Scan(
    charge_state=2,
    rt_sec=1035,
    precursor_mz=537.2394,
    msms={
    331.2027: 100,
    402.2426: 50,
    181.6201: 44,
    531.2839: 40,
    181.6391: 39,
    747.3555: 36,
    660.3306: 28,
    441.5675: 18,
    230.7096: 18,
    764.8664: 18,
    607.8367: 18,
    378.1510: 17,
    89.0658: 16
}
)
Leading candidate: [Gln->pyro-Glu]-QASGSEEAPSK - 0.99
Chemical formula: C43H68N12O20; Calculated monoisotopic mass: 1072.4673 Da; Precursor mass error: -2.8 ppm; From protein: Peptidyl-prolyl cis-trans isomerase (At1g26550, A0A178WE75); Protein positions: 15-25; Species: Arabidopsis thaliana; Measured neutral mass: 1072.464 Da; Residues whose order the peaks leave open: Q1-G4, P9-K11
Labelled peaks:
m/z 331.20: y3+
m/z 402.24: y4+
m/z 531.28: y5+
m/z 660.33: y6+
m/z 747.36: y7+

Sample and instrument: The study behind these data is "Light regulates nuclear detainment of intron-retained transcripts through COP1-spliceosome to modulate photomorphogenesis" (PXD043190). This sample is of Arabidopsis thaliana origin. Sample details: genotype: DCS2 overexpression (YFP tag); treatment: immunoprecipitation bait DCS2 (YFP tag). The protease here was trypsin. Setup: Orbitrap Fusion, HCD.